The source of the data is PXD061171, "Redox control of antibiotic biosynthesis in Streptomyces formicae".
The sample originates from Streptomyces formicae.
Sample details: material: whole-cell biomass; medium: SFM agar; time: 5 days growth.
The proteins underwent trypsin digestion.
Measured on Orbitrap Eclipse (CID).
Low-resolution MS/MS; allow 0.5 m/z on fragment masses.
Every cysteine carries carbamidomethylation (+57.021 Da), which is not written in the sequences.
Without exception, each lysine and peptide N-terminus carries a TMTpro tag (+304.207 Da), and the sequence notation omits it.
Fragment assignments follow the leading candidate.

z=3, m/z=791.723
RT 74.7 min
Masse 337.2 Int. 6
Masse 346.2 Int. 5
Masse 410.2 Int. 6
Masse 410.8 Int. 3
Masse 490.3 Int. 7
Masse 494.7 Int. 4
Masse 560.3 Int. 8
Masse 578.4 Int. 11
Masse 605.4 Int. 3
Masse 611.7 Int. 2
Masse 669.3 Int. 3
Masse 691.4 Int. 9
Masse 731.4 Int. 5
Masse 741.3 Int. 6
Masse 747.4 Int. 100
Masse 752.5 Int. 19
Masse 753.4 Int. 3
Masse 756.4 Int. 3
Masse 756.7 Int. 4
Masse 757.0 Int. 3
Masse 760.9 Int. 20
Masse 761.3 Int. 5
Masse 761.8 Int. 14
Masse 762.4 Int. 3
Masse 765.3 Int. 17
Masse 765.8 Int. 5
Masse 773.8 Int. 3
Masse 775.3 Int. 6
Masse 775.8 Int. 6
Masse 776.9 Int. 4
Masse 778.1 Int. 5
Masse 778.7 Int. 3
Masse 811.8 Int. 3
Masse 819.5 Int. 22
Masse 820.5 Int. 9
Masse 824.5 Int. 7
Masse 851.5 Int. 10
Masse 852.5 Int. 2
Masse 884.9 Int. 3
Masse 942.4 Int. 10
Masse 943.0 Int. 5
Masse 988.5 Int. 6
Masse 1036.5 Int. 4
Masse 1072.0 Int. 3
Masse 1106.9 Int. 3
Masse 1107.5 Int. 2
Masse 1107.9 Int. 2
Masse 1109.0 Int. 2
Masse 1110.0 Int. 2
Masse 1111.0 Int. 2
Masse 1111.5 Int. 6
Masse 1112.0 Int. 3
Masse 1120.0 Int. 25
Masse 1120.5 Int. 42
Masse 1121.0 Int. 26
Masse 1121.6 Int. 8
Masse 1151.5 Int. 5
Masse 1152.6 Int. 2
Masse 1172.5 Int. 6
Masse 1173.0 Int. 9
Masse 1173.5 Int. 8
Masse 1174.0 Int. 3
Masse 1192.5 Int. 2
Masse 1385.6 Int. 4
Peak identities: 490.3 (y(4)), 605.4 (y(5)), 752.5 (y(6)), 851.5 (y(7)), 988.5 (y(8)), 669.3 (y(11) 2+), 824.5 (b(5)), 1036.5 (b(7)), 1151.5 (b(8)), 1385.6 (b(10)), 942.4 (b(14) 2+), 753.4 (y(6) isotope), 852.5 (y(7) isotope), 1152.6 (b(8) isotope)
Interpretation: TETSTPDDSFHVFDTTLR (prob. 0.90)
PTMs: only the fixed ones | Chemical formula: C97[13C]7H158N24[15N]2O37 | Cleavages seen: 8 of 17 | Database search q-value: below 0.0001 | Species: Streptomyces formicae